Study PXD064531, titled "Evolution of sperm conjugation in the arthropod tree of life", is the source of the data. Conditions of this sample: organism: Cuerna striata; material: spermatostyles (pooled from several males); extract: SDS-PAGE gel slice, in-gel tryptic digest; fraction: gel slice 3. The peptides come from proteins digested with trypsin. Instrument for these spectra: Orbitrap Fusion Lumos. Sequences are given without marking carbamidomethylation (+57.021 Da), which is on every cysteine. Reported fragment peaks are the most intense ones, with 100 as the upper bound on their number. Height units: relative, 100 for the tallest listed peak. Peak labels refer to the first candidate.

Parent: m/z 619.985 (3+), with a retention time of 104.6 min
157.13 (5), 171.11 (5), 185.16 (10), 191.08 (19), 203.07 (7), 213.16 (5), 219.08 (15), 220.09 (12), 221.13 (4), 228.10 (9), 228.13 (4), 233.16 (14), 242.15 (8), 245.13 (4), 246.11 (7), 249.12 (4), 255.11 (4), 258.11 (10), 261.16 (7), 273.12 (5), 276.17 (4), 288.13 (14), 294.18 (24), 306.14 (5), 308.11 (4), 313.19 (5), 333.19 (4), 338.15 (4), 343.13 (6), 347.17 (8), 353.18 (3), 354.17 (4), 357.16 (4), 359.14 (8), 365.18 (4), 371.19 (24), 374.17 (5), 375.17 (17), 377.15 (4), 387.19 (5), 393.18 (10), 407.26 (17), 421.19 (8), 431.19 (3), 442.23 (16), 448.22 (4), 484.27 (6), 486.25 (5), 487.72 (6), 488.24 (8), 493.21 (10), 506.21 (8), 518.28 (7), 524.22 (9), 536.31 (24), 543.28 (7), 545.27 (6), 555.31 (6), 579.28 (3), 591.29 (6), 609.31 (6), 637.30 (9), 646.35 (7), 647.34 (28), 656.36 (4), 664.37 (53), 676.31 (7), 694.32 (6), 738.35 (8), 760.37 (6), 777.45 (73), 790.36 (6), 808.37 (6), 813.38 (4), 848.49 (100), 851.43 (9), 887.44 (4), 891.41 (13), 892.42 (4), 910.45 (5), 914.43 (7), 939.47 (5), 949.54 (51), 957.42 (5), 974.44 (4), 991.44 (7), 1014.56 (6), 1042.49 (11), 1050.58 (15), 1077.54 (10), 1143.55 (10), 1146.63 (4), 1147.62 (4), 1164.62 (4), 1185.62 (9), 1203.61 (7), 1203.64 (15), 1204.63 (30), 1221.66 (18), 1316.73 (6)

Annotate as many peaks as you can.
294.18 (y2), 407.26 (y3), 536.31 (y4), 664.37 (y5), 777.45 (y6), 848.49 (y7), 949.54 (y8), 1050.58 (y9), 1164.62 (y10), 1221.66 (y11), 219.08 (b2), 377.15 (b4), 524.22 (b5), 637.30 (b6), 694.32 (b7), 808.37 (b8), 276.17 (y2-18), 646.35 (y5-18), 647.34 (y5-17), 1146.63 (y10-18), 1203.64 (y11-18), 1204.63 (y11-17), 1316.73 (y12-18), 359.14 (b4-18), 506.21 (b5-18), 676.31 (b7-18), 790.36 (b8-18), 891.41 (b9-18), 191.08 (a2), 609.31 (a6), 171.11 (int. IG), 221.13 (int. TF-28), 228.10 (int. SGT-18), 233.16 (int. FI-28), 242.15 (int. IQ), 246.11 (int. SGT), 249.12 (int. TF), 255.11 (int. GNT-18), 258.11 (int. QE), 261.16 (int. FI), 273.12 (int. GNT), 288.13 (int. GTF-18), 306.14 (int. GTF), 313.19 (int. AIQ), 353.18 (int. IQE-18), 371.19 (int. IQE), 374.17 (int. GNTT), 393.18 (int. SGTF), 442.23 (int. AIQE), 484.27 (int. IQEL)

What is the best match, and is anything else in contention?
MSGTFIGNTTAIQELFK
Match confidence: 99%

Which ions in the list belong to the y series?
y2, y3, y4, y5, y6, y7, y8, y9, y10 and y11.

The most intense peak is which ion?
The annotation at m/z 848.49 is y7, which stands for the last 7 residues (AIQELFK), charge 1+.

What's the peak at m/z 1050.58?
mz=1050.58; ion=y9; description=the last 9 residues (TTAIQELFK), charge 1+

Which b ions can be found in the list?
b2, b4, b5, b6, b7 and b8.